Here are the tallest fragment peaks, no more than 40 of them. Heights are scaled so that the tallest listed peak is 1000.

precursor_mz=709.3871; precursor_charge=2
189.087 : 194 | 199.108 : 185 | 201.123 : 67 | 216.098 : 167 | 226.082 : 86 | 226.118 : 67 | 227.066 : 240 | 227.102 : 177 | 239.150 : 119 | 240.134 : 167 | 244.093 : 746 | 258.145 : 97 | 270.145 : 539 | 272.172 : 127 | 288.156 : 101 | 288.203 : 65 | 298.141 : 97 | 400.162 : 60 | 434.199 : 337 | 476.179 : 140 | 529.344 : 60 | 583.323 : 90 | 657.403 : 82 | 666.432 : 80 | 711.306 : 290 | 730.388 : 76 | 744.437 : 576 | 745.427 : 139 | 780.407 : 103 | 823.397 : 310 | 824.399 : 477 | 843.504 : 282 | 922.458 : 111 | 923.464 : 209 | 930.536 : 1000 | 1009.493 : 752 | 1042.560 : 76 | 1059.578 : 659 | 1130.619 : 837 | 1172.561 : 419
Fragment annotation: 288.203 (y2) | 529.344 (y4) | 657.403 (y5) | 744.437 (y6) | 843.504 (y7) | 930.536 (y8) | 1059.578 (y9) | 1130.619 (y10) | 189.087 (b2) | 288.156 (b3) | 1042.560 (y9-17) | 270.145 (b3-18) | 201.123 (TV internal) | 216.098 (SQ internal)
Possible peptides: {"STVAESVSQQILR": 0.99}
Modifications: none
Error: +1.7 ppm
Share of listed intensity explained: 45%
Backbone bonds with an ion: 9 of 12
Organism: Homo sapiens
Neutral mass: 1416.760 Da
Order not fixed by the main ion series: S1-T2, Q10-I11, L12-R13

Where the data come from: organism=Homo sapiens. Sample details: strain: SupT1; material: whole-cell lysate; dataset: whole-cell proteome. Proteins were digested with trypsin. Instrument | Q Exactive. Peaks come from MaxQuant's processed lists, in which most multiply charged fragments are given as 1+.